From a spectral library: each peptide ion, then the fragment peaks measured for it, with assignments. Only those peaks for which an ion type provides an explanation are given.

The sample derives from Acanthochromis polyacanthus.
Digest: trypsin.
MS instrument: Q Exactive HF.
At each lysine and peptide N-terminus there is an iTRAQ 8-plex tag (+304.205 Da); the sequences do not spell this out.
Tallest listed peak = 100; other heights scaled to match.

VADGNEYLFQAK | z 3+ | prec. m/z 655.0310
-----
101.071 = 8 <imm(Q)>
102.055 = 24 <imm(E)>
136.076 = 100 <imm(Y)>
305.210 = 44 <intact tag>
404.279 = 48 <b1>
451.316 = 98 <y1>
475.317 = 13 <b2>
522.354 = 48 <y2>
590.346 = 17 <b3>
633.390 = 16 <y3-NH3>
650.416 = 11 <y3>
761.408 = 17 <b5>
797.481 = 17 <y4>
890.450 = 56 <b6>
1025.518 = 7 <a7>
1053.514 = 33 <b7>
1166.598 = 12 <b8>
-----
Confidence: almost certain

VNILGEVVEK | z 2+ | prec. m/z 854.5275
-----
305.210 = 57 <intact tag>
376.287 = 16 <a1>
404.279 = 100 <b1>
451.315 = 87 <y1>
518.320 = 56 <b2>
580.359 = 20 <y2>
603.414 = 14 <a3>
631.406 = 51 <b3>
679.430 = 16 <y3>
744.492 = 30 <b4>
778.502 = 14 <y4>
930.556 = 27 <b6>
964.559 = 21 <y6>
1029.627 = 20 <b7>
1077.642 = 18 <y7>
1128.700 = 13 <b8>
1304.767 = 18 <y9>
-----
Confidence: almost certain

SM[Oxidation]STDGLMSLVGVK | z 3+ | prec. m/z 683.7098
-----
104.053 = 47 <imm(M)>
129.102 = 5 <VG-CO internal>
157.097 = 6 <VG internal>
173.128 = 5 <SL-CO internal>
201.123 = 10 <SL internal>
286.141 = 3 <DGL internal>
305.209 = 25 <intact tag>
392.242 = 10 <b1>
451.316 = 100 <y1>
539.279 = 10 <b2>
550.384 = 27 <y2>
607.405 = 89 <y3>
706.473 = 36 <y4>
842.380 = 15 <b5>
899.405 = 60 <b6>
906.585 = 4 <y6>
948.494 = 9 <b7-CH4SO>
1012.489 = 48 <b7>
1143.533 = 5 <b8>
1212.553 = 24 <b9-H2O>
1230.557 = 3 <b9>
-----
Confidence: almost certain

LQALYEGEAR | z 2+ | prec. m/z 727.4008
-----
101.071 = 6 <imm(Q)>
102.056 = 6 <imm(E)>
112.087 = 8 <imm(R-NH3)>
136.076 = 24 <imm(Y)>
158.092 = 9 <y1-NH3>
175.119 = 85 <y1>
229.129 = 9 <y2-NH3>
246.156 = 100 <y2>
293.111 = 5 <YE internal>
305.209 = 37 <intact tag>
313.186 = 7 <QAL internal>
390.302 = 20 <a1>
418.294 = 91 <b1>
432.219 = 43 <y4>
546.354 = 42 <b2>
617.390 = 26 <b3>
724.321 = 21 <y6>
730.471 = 10 <b4>
837.410 = 27 <y7>
908.450 = 51 <y8>
1018.497 = 8 <y9-H2O>
1019.477 = 18 <y9-NH3>
1022.563 = 8 <b6>
1036.510 = 60 <y9>
-----
Confidence: almost certain

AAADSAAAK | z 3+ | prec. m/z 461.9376
-----
376.247 = 60 <b1>
447.283 = 68 <b2>
451.315 = 100 <y1>
518.324 = 33 <b3>
522.352 = 58 <y2>
593.394 = 30 <y3>
633.351 = 32 <b4>
702.370 = 48 <b5-H2O>
720.371 = 28 <b5>
773.411 = 8 <b6-H2O>
791.414 = 18 <b6>
-----
Confidence: almost certain

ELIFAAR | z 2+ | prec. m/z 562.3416
-----
112.087 = 12 <imm(R-NH3)>
158.093 = 23 <y1-NH3>
175.119 = 100 <y1>
229.129 = 19 <y2-NH3>
246.158 = 5 <y2>
300.166 = 14 <y3-NH3>
305.211 = 12 <intact tag>
317.192 = 4 <y3>
406.258 = 5 <a1>
434.254 = 48 <b1>
447.236 = 5 <y4-NH3>
464.261 = 21 <y4>
519.339 = 5 <a2>
547.335 = 37 <b2>
577.347 = 17 <y5>
660.423 = 28 <b3>
690.433 = 30 <y6>
807.485 = 12 <b4>
878.519 = 11 <b5>
-----
Confidence: almost certain